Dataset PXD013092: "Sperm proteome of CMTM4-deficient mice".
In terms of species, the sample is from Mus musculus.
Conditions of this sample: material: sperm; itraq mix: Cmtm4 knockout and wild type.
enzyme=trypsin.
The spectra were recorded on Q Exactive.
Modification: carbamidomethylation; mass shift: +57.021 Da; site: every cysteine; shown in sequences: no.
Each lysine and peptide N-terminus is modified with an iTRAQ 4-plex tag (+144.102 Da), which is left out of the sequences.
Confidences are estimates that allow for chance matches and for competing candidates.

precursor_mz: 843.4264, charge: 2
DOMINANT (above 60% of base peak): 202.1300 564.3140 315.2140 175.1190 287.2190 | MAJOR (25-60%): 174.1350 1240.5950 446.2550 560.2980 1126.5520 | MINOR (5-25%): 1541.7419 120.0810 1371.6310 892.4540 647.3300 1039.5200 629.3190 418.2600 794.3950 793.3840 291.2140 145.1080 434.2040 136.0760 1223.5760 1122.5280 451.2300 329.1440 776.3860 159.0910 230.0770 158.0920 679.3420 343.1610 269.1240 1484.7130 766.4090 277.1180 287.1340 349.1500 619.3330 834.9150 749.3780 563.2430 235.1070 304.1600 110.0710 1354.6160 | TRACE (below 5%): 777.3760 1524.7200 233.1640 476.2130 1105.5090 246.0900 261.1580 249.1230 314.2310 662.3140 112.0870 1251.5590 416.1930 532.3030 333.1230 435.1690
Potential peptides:
- GIMNSFVNDIFER: confident
PTMs: only the fixed ones | Formula: C72[13C]3H116N19[15N]O22S | Calculated mass: 1684.8365 Da | Intensity explained: 89%
Peak identities:
imm(R-NH3)	112.0870
imm(F)	120.0810
cleaved tag	145.1080
y_1-NH3	158.0920
a_1	174.1350
y_1	175.1190
b_1	202.1300
ND internal	230.0770
IF-CO internal	233.1640
SF internal	235.1070
MN internal	246.0900
FE-CO internal	249.1230
IF internal	261.1580
FE internal	277.1180
y_2-NH3	287.1340
a_2	287.2190
y_2	304.1600
b_2	315.2140
VND internal	329.1440
MNS internal	333.1230
NDI internal	343.1610
NSF internal	349.1500
a_3	418.2600
y_3-NH3	434.2040
b_3	446.2550
y_3	451.2300
FVND internal	476.2130
a_4	532.3030
b_4	560.2980
y_4	564.3140
a_5	619.3330
b_5-H2O	629.3190
b_5	647.3300
y_5-NH3	662.3140
y_5	679.3420
b_6-H2O	776.3860
b_6-NH3	777.3760
y_6	793.3840
b_6	794.3950
precursor-NH3++	834.9150
y_7	892.4540
y_8	1039.5200
b_9-NH3	1105.5090
b_9	1122.5280
y_9	1126.5520
y_10-NH3	1223.5760
y_10	1240.5950
y_11-NH3	1354.6160
y_11	1371.6310
y_12	1484.7130